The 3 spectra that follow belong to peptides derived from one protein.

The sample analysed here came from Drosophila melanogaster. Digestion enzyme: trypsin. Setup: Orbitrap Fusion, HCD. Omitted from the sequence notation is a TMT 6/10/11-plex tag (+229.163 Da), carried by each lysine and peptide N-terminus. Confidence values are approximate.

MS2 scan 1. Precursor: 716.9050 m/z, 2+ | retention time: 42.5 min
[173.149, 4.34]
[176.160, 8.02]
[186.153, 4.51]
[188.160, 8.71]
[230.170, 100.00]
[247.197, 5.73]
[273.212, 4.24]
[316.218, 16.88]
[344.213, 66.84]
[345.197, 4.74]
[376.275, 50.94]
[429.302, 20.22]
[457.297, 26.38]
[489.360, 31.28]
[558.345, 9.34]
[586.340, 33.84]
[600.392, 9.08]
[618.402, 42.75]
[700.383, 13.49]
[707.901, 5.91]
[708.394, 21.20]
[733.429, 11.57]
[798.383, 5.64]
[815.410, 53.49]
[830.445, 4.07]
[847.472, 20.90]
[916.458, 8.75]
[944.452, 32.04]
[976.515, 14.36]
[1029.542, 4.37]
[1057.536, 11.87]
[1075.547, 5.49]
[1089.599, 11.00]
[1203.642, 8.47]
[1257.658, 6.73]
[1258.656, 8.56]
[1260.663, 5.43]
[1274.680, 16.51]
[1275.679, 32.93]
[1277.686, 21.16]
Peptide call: NLENDELK
How sure: 0.99
Ion assignments: 230.170 (whole tag), 316.218 (a1), 344.213 (b1), 376.275 (y1), 429.302 (a2), 457.297 (b2), 489.360 (y2), 558.345 (a3), 586.340 (b3), 600.392 (y3-H2O), 618.402 (y3), 700.383 (b4), 707.901 (p-H2O 2+), 708.394 (p-NH3 2+), 733.429 (y4), 798.383 (b5-NH3), 815.410 (b5), 830.445 (y5-NH3), 847.472 (y5), 916.458 (a6), 944.452 (b6), 976.515 (y6), 1029.542 (a7), 1057.536 (b7), 1089.599 (y7)

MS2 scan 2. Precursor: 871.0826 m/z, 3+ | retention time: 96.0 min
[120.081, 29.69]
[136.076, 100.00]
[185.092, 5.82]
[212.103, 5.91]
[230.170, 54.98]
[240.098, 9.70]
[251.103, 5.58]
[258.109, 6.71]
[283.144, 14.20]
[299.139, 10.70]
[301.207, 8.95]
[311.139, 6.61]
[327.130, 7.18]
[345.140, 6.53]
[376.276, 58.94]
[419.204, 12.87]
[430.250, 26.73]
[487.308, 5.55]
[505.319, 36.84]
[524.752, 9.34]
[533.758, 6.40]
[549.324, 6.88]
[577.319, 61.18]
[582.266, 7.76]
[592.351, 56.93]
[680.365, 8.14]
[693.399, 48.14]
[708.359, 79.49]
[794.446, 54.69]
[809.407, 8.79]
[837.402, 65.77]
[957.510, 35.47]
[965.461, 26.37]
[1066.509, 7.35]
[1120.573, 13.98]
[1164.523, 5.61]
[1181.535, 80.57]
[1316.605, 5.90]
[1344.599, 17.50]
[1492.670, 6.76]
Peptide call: AEFMEQTDYFYYTTSEK
How sure: 0.99
Ion assignments: 120.081 (imm F), 136.076 (imm Y), 230.170 (whole tag), 240.098 (internal EQ-H2O), 258.109 (internal EQ), 283.144 (internal YF-CO), 301.207 (b1), 311.139 (internal YF), 327.130 (internal QTD-H2O), 345.140 (internal QTD), 376.276 (y1), 430.250 (b2), 487.308 (y2-H2O), 505.319 (y2), 549.324 (a3), 577.319 (b3), 592.351 (y3), 680.365 (a4), 693.399 (y4), 708.359 (b4), 794.446 (y5), 809.407 (a5), 837.402 (b5), 957.510 (y6), 965.461 (b6), 1066.509 (b7), 1120.573 (y7), 1181.535 (b8), 1316.605 (a9), 1344.599 (b9)

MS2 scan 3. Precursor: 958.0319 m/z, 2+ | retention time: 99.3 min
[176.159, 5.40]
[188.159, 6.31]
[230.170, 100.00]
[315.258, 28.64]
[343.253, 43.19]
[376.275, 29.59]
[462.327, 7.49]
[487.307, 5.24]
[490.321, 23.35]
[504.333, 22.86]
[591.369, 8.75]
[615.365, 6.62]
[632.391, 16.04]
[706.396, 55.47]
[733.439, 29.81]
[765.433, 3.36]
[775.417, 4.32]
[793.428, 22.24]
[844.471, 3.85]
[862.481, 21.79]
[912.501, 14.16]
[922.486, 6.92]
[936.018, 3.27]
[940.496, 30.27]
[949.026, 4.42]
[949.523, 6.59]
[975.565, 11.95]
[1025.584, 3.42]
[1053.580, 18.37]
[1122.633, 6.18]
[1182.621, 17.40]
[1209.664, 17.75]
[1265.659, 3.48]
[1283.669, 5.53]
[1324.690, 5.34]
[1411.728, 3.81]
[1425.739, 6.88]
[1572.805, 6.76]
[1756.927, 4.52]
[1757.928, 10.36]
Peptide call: LFTDSFIETQQK
How sure: 0.99
Ion assignments: 230.170 (whole tag), 315.258 (a1), 343.253 (b1), 376.275 (y1), 462.327 (a2), 487.307 (y2-NH3), 490.321 (b2), 504.333 (y2), 591.369 (b3), 615.365 (y3-NH3), 632.391 (y3), 706.396 (b4), 733.439 (y4), 765.433 (a5), 775.417 (b5-H2O), 793.428 (b5), 844.471 (y5-H2O), 862.481 (y5), 912.501 (a6), 922.486 (b6-H2O), 940.496 (b6), 949.026 (p-H2O 2+), 949.523 (p-NH3 2+), 975.565 (y6), 1025.584 (a7), 1053.580 (b7), 1122.633 (y7), 1182.621 (b8), 1209.664 (y8), 1265.659 (b9-H2O), 1283.669 (b9), 1324.690 (y9), 1411.728 (b10), 1425.739 (y10), 1572.805 (y11)

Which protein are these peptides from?
Serine protease inhibitor 27A (Spn27A, Q9V3N1).

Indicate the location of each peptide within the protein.
LFTDSFIETQQK (162-173), AEFMEQTDYFYYTTSEK (261-277), NLENDELK (310-317).

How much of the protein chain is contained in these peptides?
37 of 447 residues; coverage 8%.